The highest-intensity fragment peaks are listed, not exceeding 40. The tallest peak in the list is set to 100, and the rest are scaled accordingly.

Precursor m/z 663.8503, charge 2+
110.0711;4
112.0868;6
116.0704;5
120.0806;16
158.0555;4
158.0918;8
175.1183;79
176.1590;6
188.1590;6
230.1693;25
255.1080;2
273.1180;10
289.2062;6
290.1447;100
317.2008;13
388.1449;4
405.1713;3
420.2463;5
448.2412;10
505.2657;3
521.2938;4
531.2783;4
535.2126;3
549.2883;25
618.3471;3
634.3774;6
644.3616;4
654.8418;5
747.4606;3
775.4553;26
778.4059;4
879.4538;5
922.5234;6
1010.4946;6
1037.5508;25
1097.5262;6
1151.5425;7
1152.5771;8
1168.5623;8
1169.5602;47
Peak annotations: 175.1183 = y1 | 290.1447 = y2 | 405.1713 = y3 | 778.4059 = y6 | 879.4538 = y7 | 1010.4946 = y8 | 317.2008 = b1 | 448.2412 = b2 | 549.2883 = b3 | 775.4553 = b5 | 922.5234 = b6 | 1037.5508 = b7 | 1152.5771 = b8 | 158.0918 = y1-NH3 | 273.1180 = y2-NH3 | 388.1449 = y3-NH3 | 535.2126 = y4-NH3 | 531.2783 = b3-H2O | 644.3616 = b4-H2O | 289.2062 = a1 | 420.2463 = a2 | 521.2938 = a3 | 747.4606 = a5 | 654.8418 = parent-H2O²⁺ | 112.0868 = imm R-NH3 | 120.0806 = imm F | 230.1693 = intact tag
What it could be:
  [TMT6plex]-SMTLLFDDR (0.99)
Elemental formula: C55[13C]4H96N13[15N]O18S
Bonds covered: 7 of 8
Taxon: Nematostella vectensis
Precursor neutral mass: 1325.686 Da
Residues whose order the peaks leave open: none

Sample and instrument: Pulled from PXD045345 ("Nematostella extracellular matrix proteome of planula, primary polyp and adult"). Derived from Nematostella vectensis. The sample: material: decellularized mesoglea (extracellular matrix). Protease: trypsin. The mass spectrometer was Q Exactive.